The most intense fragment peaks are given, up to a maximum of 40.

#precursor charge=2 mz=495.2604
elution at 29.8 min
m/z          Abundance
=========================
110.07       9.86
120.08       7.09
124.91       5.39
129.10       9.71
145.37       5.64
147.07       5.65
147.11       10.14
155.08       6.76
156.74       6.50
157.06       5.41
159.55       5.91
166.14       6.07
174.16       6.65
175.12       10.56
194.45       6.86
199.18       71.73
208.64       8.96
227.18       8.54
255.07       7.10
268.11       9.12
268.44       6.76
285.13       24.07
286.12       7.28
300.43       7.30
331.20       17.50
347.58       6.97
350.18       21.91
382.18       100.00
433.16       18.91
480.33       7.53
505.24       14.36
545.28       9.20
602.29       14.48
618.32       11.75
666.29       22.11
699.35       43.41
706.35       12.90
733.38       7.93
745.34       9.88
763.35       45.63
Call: LIPGMM(ox)PSK
Reliability: 50%
Alternative assignments: LIPGM(ox)MPSK, 40%
Positional isomers that this scan does not fully resolve.
Protein match: DNA polymerase III subunit alpha (Fjoh_1310, A5FKC9); Position in protein: 750-758; Organism: Flavobacterium johnsoniae; Measured neutral mass: 988.506 Da
Interpreted peaks for the leading candidate:
* 129.10 = y(1)-H2O+
* 147.11 = y(1)+
* 155.08 = int. PG
* 199.18 = a(2)+
* 227.18 = b(2)+
* 286.12 = int. PGM
* 331.20 = y(3)+
* 350.18 = y(7)-CH4SO++
* 382.18 = y(7)++
* 433.16 = int. PGMM(ox)
* 545.28 = y(5)-CH4SO+
* 602.29 = y(6)-CH4SO+
* 666.29 = y(6)+
* 699.35 = y(7)-CH4SO+
* 745.34 = y(7)-H2O+
* 763.35 = y(7)+

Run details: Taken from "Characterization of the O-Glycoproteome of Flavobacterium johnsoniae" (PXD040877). Organism: Flavobacterium johnsoniae UW101. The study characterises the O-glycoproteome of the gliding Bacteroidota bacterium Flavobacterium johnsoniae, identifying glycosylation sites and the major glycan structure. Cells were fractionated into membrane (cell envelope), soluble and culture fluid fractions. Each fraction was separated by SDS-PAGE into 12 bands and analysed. The sample: strain: UW101; extract: SDS-PAGE gel bands, trypsin digest. Proteolysis: trypsin. Data acquired on Orbitrap Fusion Lumos.